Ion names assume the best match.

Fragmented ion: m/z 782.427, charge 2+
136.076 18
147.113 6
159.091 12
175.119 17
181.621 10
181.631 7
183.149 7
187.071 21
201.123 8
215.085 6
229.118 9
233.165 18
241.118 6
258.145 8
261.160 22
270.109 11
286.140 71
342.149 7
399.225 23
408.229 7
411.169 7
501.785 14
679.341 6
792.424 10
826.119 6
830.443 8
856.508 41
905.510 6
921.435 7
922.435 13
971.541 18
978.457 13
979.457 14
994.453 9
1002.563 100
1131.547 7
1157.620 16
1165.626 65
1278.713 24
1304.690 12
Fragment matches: 136.076 imm(Y); 175.119 y1; 187.071 b2; 201.123 internal VE-CO; 229.118 internal VE; 258.145 a3; 286.140 b3; 399.225 b4; 501.785 y8 2+; 679.341 y5; 792.424 y6; 905.510 y7; 1002.563 y8; 1165.626 y9; 1278.713 y10
Leading candidate: DAVIYPILVEFT(+27.99)R
Assignment confidence: 0.85
Not ruled out: n/a
Formula: C74H114N16O21 | Theoretical neutral mass: 1562.8344 Da | Cleavages seen: 8 of 12 | Observed mass: 1562.839 Da | Residues the ladder does not order: D1-A2, V9-T12

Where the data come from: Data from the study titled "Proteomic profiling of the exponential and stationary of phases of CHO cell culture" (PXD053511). Source species: Cricetulus griseus. The peptides result from digestion with trypsin. Spectra from Orbitrap Eclipse, fragmentation method HCD.